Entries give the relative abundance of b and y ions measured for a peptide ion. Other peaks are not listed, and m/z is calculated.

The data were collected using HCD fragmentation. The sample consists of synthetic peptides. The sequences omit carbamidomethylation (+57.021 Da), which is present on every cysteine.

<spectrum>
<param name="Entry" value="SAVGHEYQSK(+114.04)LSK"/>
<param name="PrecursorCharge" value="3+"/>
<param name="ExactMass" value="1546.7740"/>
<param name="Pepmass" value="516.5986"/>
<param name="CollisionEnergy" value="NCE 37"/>
<mzs>147.113 159.076 234.145 258.145 347.229 452.225 581.268 589.367 617.315 645.826 676.399 695.360 744.331 804.457 872.390 959.422 967.521 1096.563</mzs>
<intensities>6401 9701 9999 1300 4499 1300 2900 1700 5600 3401 7001 2600 2099 2199 800 700 5297 4599</intensities>
<assignment>"y1+" "b2+" "y2+" "b3+" "y3+" "b5+" "b6+" "y4+" "y9++" "y10++" "y5+" "y11++" "b7+" "y6+" "b8+" "b9+" "y7+" "y8+"</assignment>
</spectrum>

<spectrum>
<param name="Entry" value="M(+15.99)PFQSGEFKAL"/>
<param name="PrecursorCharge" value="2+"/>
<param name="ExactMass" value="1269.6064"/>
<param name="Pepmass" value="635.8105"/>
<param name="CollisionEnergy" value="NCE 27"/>
<mzs>132.102 203.139 245.095 331.234 392.164 478.302 513.766 520.222 534.745 562.293 570.263 607.254 664.366 751.398 793.319 879.457 940.387 1026.526 1068.482 1123.578</mzs>
<intensities>2700 4799 4899 3899 2400 2199 2099 3000 1200 3000 9999 1100 1800 8197 5400 3501 8197 4199 1300 1999</intensities>
<assignment>"y1+" "y2+" "b2+" "y3+" "b3+" "y4+" "y9++" "b4+" "b9++" "y10++" "b10++" "b5+" "y6+" "y7+" "b7+" "y8+" "b8+" "y9+" "b9+" "y10+"</assignment>
</spectrum>

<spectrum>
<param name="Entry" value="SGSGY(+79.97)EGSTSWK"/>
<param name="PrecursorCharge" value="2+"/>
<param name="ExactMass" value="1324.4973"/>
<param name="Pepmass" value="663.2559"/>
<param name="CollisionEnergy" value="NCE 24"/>
<mzs>145.061 147.113 232.093 289.114 333.192 420.224 521.272 532.144 547.713 591.229 608.304 619.740 661.187 665.325 718.208 794.368 993.320 1037.398 1094.419 1179.399 1181.451</mzs>
<intensities>1200 900 1400 400 1100 1200 1000 1500 2199 9999 600 2300 1100 3401 100 3899 100 2199 3899 300 1000</intensities>
<assignment>"b2+" "y1+" "b3+" "b4+" "y2+" "y3+" "y4+" "b5+" "y9++" "y10++" "y5+" "y11++" "b6+" "y6+" "b7+" "y7+" "b10+" "y8+" "y9+" "b11+" "y10+"</assignment>
</spectrum>

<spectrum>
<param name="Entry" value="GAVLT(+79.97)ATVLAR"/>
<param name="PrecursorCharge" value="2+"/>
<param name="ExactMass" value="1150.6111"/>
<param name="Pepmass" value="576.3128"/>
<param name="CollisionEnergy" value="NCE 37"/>
<mzs>129.066 175.119 228.134 246.156 341.218 359.240 458.309 559.356 630.393 811.407</mzs>
<intensities>1200 4599 7797 1999 500 3100 3100 9999 8398 700</intensities>
<assignment>"b2+" "y1+" "b3+" "y2+" "b4+" "y3+" "y4+" "y5+" "y6+" "y7+"</assignment>
</spectrum>

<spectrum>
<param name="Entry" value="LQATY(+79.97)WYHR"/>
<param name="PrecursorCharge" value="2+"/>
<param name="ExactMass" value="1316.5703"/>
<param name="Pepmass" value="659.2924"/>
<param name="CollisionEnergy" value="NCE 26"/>
<mzs>175.119 242.150 312.178 313.187 414.235 475.241 503.203 538.721 602.750 661.320 904.350 1005.398 1006.407 1076.435 1143.466</mzs>
<intensities>1000 4399 700 1300 100 700 400 2400 1200 1200 1700 3200 900 9999 300</intensities>
<assignment>"y1+" "b2+" "y2+" "b3+" "b4+" "y3+" "y6++" "y7++" "y8++" "y4+" "y5+" "y6+" "b7+" "y7+" "b8+"</assignment>
</spectrum>

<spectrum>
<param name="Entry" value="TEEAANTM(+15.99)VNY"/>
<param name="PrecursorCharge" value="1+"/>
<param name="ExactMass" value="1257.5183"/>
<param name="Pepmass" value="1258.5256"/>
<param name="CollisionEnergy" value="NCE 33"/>
<mzs>231.098 360.140 431.177 502.214 616.257 717.305 864.340</mzs>
<intensities>3899 6699 8700 4499 3798 9999 3999</intensities>
<assignment>"b2+" "b3+" "b4+" "b5+" "b6+" "b7+" "b8+"</assignment>
</spectrum>

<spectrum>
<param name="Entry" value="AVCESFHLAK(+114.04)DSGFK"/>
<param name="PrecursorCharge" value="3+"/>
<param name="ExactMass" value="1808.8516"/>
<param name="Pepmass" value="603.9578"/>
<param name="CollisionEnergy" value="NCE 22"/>
<mzs>171.113 331.143 438.235 558.793 632.328 675.844 740.365 795.400 820.380 866.437 869.914 979.521</mzs>
<intensities>1300 300 200 100 200 700 1600 100 9999 100 200 200</intensities>
<assignment>"b2+" "b3+" "y4+" "y9++" "y10++" "y11++" "y12++" "y6+" "y13++" "y7+" "y14++" "y8+"</assignment>
</spectrum>

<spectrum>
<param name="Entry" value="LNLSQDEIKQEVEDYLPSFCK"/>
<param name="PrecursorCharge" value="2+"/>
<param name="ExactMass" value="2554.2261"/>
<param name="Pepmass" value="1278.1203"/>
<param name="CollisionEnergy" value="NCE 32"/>
<mzs>147.113 228.134 307.143 341.218 428.250 454.212 541.244 556.309 638.297 671.336 751.381 800.378 821.402 821.893 913.463 914.444 1000.469 1029.471 1041.557 1108.015 1158.514 1164.557 1169.616 1221.578 1257.582 1298.659 1386.625 1397.727 1514.683 1526.770 1641.797 1642.778 1755.862 1804.860 1884.905 1917.944</mzs>
<intensities>100 1500 2099 600 200 1200 800 100 9999 400 1200 700 300 300 500 1100 100 500 200 200 500 200 400 100 400 500 500 200 500 200 400 900 200 100 100 500</intensities>
<assignment>"y1+" "b2+" "y2+" "b3+" "b4+" "y3+" "y4+" "b5+" "y5+" "b6+" "y6+" "b7+" "b14++" "y13++" "b8+" "y7+" "y16++" "y8+" "b9+" "y18++" "y9+" "y19++" "b10+" "y20++" "y10+" "b11+" "y11+" "b12+" "y12+" "b13+" "b14+" "y13+" "y14+" "b15+" "y15+" "b16+"</assignment>
</spectrum>

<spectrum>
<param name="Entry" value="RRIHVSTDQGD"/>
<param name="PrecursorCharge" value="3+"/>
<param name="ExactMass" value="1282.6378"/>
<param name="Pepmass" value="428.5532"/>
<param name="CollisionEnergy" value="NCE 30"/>
<mzs>134.045 191.066 282.180 331.714 375.230 425.754 483.267 547.297 575.807</mzs>
<intensities>2400 1200 300 200 300 600 9999 1500 1000</intensities>
<assignment>"y1+" "y2+" "b4++" "b5++" "b6++" "b7++" "b8++" "b9++" "b10++"</assignment>
</spectrum>